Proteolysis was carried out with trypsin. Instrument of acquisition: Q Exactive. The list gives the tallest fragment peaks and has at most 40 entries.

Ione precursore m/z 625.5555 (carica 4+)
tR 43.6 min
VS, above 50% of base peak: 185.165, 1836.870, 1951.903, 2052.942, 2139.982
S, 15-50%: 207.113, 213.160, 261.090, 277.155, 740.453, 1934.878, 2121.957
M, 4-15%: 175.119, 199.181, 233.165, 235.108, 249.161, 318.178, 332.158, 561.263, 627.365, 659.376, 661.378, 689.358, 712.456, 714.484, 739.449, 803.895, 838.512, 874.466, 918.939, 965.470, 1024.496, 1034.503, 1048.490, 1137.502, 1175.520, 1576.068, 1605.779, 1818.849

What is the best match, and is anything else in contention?
1) VIFSTDTELREQDFEKNEGNK (0.99)

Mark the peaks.
185.165: a2
207.113: FS-28 internal
213.160: b2
235.108: FS internal
318.178: y3
561.263: y5
689.358: y6
803.895: y13^2
918.939: y15^2
965.470: y8
1818.849: y15-18
1836.870: y15
1934.878: y16-17
1951.903: y16
2052.942: y17
2121.957: y18-18
2139.982: y18